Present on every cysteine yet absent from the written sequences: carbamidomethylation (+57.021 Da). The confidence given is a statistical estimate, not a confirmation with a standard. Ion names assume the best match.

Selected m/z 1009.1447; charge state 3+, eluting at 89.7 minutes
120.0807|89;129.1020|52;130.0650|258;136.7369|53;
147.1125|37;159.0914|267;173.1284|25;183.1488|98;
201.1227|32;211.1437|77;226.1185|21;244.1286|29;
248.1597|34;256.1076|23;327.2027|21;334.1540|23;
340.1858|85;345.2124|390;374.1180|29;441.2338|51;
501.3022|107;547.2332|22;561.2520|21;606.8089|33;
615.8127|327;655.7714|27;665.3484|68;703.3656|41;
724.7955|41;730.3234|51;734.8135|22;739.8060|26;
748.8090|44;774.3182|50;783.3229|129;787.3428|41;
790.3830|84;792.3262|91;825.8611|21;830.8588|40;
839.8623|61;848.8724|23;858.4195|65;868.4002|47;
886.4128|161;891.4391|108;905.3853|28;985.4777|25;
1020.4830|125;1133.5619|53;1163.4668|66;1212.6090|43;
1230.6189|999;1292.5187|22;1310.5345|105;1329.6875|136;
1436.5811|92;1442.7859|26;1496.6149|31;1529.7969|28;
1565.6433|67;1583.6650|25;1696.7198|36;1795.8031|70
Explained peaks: {"y1 +K": 147.1125, "y2 +T": 248.1597, "y3 +P": 345.2124, "y5 +GV": 501.3022, "y7 +SD": 703.3656, "y9 +TS": 891.4391, "y10 +E": 1020.4830, "y11 +L": 1133.5619, "y12 +P": 1230.6189, "y12++": 615.8127, "y13 +V": 1329.6875, "y13++": 665.3484, "y15 +SI": 1529.7969, "b2 +DK": 244.1286, "b5 +SET": 561.2520, "b9": 905.3853, "b11 +EE": 1163.4668, "b12 +F": 1310.5345, "b12++": 655.7714, "b13 +W": 1496.6149, "b13++": 748.8090, "b14++ +S": 792.3262, "b15 +I": 1696.7198, "b15++": 848.8724, "b16 +V": 1795.8031, "y1-H2O": 129.1020, "y3-H2O": 327.2027, "y12-H2O": 1212.6090, "y12-H2O++": 606.8089, "b2-H2O": 226.1185, "b12-H2O": 1292.5187, "b13-H2O++": 739.8060, "b14-H2O": 1565.6433, "b14-H2O++": 783.3229, "b15-H2O++": 839.8623, "internal SI-CO": 173.1284, "internal PL-CO": 183.1488, "internal SI": 201.1227, "internal PL": 211.1437, "internal FW": 334.1540, "internal PLE": 340.1858, "internal DEE": 374.1180, "internal PLET": 441.2338, "immonium F": 120.0807, "immonium W": 159.0914}
Proposed peptide: DKSETTGADEEFWSIVPLETSSDGVPTK 99%
Modified residues: none; Molecular formula: C131H201N31O51; Monoisotopic mass: 3024.4088 Da; Intensity explained: 79%; Residues whose order the peaks leave open: D1-K2, S3-T5, T6-D9, T20-S21, S22-D23, G24-V25

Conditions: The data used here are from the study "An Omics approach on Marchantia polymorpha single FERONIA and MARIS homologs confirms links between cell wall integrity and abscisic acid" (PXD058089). organism=Marchantia polymorpha. Recorded for this sample: run type: fraction series; material: thallus with rhizoids; pooled conditions: Tak-1, Tak-2, Mpfer-1, Mpmri-1; extract: strong cation exchange fractionation; fraction: SCX fraction 5. Digestion protease: trypsin. Note that the data were acquired on Q Exactive Plus with HCD fragmentation.